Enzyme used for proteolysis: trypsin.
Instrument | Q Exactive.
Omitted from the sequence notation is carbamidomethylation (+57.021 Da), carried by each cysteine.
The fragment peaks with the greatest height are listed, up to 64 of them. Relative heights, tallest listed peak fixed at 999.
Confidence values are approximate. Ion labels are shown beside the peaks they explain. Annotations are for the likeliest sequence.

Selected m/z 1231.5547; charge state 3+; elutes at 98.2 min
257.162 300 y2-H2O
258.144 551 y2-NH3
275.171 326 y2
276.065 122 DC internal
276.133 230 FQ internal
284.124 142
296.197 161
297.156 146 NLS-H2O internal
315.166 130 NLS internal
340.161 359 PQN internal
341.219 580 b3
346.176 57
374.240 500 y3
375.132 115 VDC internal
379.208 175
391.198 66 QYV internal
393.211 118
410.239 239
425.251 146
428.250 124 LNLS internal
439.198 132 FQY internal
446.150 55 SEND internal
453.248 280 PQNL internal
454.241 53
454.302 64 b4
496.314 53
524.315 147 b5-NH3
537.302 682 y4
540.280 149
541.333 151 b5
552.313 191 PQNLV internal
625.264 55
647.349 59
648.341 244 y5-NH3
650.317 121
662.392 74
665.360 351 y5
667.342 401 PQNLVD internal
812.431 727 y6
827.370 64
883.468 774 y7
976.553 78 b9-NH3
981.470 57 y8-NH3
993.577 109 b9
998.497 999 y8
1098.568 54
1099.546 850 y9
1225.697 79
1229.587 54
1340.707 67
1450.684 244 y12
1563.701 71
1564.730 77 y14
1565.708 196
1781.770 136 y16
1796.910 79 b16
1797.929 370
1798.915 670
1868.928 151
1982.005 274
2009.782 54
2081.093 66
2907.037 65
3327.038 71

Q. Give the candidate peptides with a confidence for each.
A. LLNLSPQNLVDCVSENDGCGGGYMTN[+0.9840]AFQYVQK (near certain)

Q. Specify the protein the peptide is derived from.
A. Aryl hydrocarbon receptor nuclear translocator (JEQ12_000816, A0A836D8A4), residues 880 to 912 (shared; other genes: 1).

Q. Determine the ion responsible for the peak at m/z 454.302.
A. The m/z 454.302 peak is b4, meaning the first 4 residues (LLNL), charge 1+.

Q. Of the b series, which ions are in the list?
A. b3, b4, b5, b9 and b16.